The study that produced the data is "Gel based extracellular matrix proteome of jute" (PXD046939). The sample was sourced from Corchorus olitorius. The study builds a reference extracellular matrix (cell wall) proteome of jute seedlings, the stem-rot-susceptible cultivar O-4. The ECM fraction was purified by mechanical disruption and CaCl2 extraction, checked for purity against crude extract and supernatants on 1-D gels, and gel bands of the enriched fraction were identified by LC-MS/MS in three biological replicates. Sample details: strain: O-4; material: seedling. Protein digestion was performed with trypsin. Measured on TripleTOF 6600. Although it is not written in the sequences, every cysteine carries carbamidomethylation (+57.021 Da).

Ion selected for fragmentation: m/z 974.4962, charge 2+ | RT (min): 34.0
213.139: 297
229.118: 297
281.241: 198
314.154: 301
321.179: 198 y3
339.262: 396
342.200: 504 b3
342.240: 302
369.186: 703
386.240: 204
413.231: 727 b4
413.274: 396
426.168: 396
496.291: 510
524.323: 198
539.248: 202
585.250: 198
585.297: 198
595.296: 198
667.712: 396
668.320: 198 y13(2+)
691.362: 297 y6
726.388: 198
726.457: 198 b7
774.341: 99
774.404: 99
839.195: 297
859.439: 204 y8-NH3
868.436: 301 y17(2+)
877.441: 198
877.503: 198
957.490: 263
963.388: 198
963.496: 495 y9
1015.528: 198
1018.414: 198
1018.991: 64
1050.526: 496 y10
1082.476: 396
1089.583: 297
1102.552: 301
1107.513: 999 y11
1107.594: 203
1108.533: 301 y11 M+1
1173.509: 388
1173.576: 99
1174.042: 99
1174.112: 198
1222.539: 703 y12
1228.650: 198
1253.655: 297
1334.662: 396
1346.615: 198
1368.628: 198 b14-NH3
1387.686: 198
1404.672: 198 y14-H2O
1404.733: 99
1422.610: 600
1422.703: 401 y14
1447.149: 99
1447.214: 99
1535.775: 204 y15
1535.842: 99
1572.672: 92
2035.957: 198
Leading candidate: IVEALSIDGSSGQQIESSK, 99%
Modifications: none; Molecular formula: C81H138N22O33; Theoretical neutral mass: 1946.9797 Da; Error: -0.9 ppm; Explained intensity: 36%; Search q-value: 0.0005; Protein: Regulator of chromosome condensation, RCC1 (COLO4_12068, A0A1R3K2A2); Protein's organism: Corchorus olitorius; Order not shown by the fragments: I1-V2, S11-Q13, Q14-E16, S17-K19